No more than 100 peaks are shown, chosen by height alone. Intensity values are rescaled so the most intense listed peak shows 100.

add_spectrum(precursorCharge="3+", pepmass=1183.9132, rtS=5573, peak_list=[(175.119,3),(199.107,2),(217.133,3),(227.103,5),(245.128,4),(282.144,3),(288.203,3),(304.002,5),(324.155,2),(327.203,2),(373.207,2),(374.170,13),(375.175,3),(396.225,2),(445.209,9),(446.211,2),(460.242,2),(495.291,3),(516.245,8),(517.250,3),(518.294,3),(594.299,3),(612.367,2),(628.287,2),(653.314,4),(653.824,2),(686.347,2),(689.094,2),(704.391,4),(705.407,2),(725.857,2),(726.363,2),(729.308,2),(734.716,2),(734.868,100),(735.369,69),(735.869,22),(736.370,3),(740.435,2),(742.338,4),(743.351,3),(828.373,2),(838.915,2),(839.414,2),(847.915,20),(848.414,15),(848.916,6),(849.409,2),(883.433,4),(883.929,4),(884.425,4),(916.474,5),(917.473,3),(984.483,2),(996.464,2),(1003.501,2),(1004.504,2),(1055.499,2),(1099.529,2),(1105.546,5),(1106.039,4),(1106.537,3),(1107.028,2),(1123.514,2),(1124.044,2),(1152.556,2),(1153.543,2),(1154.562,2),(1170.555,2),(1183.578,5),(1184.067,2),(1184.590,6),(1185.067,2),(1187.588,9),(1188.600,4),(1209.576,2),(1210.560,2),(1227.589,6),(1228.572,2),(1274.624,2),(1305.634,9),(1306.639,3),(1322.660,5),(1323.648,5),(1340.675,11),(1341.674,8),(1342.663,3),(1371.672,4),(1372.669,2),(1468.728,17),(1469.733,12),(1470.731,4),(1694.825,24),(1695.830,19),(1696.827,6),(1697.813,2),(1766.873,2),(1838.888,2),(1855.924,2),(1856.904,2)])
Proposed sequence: QVVSVVQDEDAGLPFEAAPEPPSPSSPDSVTELR
Confidence: almost certain, 99%
Precursor mass error: +0.5 ppm; Explained intensity: 85%; Cleavages seen: 19 of 33; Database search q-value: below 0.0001; Species: Bos taurus
Peak annotations:
175.119  y1
199.107  int PE-CO
217.133  int PF-CO
227.103  int PE
245.128  int PF
282.144  int PPS
288.203  y2
324.155  int PEP
327.203  b3
374.170  int PFE
375.175  int PFE isotope
396.225  b4-H2O
445.209  int PFEA
446.211  int PFEA isotope
495.291  b5-H2O
516.245  int PFEAA
517.250  int PFEAA isotope
518.294  y4
594.299  y11++
612.367  b6
686.347  y13++
704.391  y6
725.857  y14-H2O++
726.363  y14-H2O++ isotope
734.868  y14++
735.369  y14++ isotope
735.869  y14++ 2nd isotope
736.370  y14++ 3rd isotope
740.435  b7
838.915  y16-H2O++
839.414  y16-H2O++ isotope
847.915  y16++
848.414  y16++ isotope
848.916  y16++ 2nd isotope
883.433  y17++
883.929  y17++ isotope
884.425  y17++ 2nd isotope
916.474  y8
917.473  y8 isotope
1003.501  y9
1004.504  y9 isotope
1099.529  b10
1105.546  y21++
1106.039  y21++ isotope
1106.537  y21++ 2nd isotope
1152.556  b11-H2O
1153.543  b11-NH3
1170.555  b11
1187.588  y11
1188.600  y11 isotope
1209.576  b12-H2O
1210.560  b12-NH3
1227.589  b12
1274.624  y12
1322.660  b13-H2O
1340.675  b13
1341.674  b13 isotope
1371.672  y13
1372.669  y13 isotope
1468.728  y14
1469.733  y14 isotope
1470.731  y14 2nd isotope
1694.825  y16
1695.830  y16 isotope
1696.827  y16 2nd isotope
1766.873  b17-H2O
1838.888  b18-NH3
1855.924  b18

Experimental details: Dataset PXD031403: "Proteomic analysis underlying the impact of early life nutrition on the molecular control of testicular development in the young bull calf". The sample material stems from Bos taurus. Sample details: material: testes parenchyma. Proteolysis was carried out with trypsin. Data were collected with HCD fragmentation on Q Exactive.